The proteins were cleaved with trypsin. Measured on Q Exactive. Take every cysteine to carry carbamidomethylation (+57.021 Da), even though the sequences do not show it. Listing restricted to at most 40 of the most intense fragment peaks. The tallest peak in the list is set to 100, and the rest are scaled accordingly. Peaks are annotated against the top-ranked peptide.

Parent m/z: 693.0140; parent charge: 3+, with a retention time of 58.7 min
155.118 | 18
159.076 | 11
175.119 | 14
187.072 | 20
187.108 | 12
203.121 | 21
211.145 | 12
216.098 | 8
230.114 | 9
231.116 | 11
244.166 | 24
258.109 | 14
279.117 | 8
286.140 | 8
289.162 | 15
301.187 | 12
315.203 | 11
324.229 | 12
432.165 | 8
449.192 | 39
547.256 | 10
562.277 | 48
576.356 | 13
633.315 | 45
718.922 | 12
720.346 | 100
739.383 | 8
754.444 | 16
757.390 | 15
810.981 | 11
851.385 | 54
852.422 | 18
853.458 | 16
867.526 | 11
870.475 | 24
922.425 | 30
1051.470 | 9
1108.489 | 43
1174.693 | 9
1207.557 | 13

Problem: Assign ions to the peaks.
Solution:
  175.119 y(1)
  289.162 y(3)
  449.192 y(4)
  562.277 y(5)
  633.315 y(6)
  720.346 y(7)
  851.385 y(8)
  922.425 y(9)
  1051.470 y(10)
  1108.489 y(11)
  1207.557 y(12)
  231.116 b(2)
  547.256 b(5)
  757.390 b(7)
  870.475 b(8)
  432.165 y(4)-NH3
  739.383 b(7)-H2O
  853.458 b(8)-NH3
  203.121 a(2)
  159.076 int. SA
  187.072 int. GE
  211.145 int. PL
  216.098 int. TN
  258.109 int. GEA
  286.140 int. VGE
  324.229 int. PLL

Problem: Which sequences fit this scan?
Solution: VMTNTPLLVGEAMSAICGGR, probability 99%